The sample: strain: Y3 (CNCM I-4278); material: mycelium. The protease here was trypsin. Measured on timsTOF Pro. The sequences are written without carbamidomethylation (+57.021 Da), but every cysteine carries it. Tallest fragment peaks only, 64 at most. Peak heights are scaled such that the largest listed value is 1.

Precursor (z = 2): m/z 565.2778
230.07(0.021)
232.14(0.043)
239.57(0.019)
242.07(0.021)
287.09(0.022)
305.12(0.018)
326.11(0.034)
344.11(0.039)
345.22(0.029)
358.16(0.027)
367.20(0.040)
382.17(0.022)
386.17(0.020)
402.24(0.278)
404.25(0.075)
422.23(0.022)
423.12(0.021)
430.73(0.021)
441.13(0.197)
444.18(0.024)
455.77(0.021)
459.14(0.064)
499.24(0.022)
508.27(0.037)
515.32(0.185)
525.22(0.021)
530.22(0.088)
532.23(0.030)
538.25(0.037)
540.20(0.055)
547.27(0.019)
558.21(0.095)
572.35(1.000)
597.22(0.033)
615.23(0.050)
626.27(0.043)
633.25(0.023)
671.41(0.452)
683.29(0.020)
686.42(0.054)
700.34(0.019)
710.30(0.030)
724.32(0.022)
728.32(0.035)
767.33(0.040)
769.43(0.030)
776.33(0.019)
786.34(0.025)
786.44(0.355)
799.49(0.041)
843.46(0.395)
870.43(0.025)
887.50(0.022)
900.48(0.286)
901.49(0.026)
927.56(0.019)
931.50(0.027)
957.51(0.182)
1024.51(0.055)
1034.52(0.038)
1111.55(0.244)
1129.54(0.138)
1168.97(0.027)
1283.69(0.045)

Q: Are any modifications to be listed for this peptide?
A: No.

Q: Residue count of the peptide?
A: 13 residues long.

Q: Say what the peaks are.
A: 230.07 is b3, 232.14 is y2, 287.09 is b4, 326.11 is b5-H2O, 344.11 is b5, 345.22 is y3, 402.24 is y4, 422.23 is y9^2, 441.13 is b6-H2O, 459.14 is b6, 499.24 is y12-NH3^2, 515.32 is y5, 530.22 is a7, 540.20 is b7-H2O, 558.21 is b7, 572.35 is y6, 597.22 is b8-H2O, 615.23 is b8, 671.41 is y7, 710.30 is b9-H2O, 728.32 is b9, 767.33 is b10-H2O, 786.44 is y8, 843.46 is y9, 900.48 is y10, 957.51 is y11, 1129.54 is precursor

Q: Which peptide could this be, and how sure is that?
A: DGGGGDVGLGLGR
Confidence: 99%

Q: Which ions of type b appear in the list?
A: b3, b4, b5, b6, b7, b8 and b9.

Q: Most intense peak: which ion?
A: The ion y6 accounts for m/z 572.35: the last 6 residues (GLGLGR), charge 1+.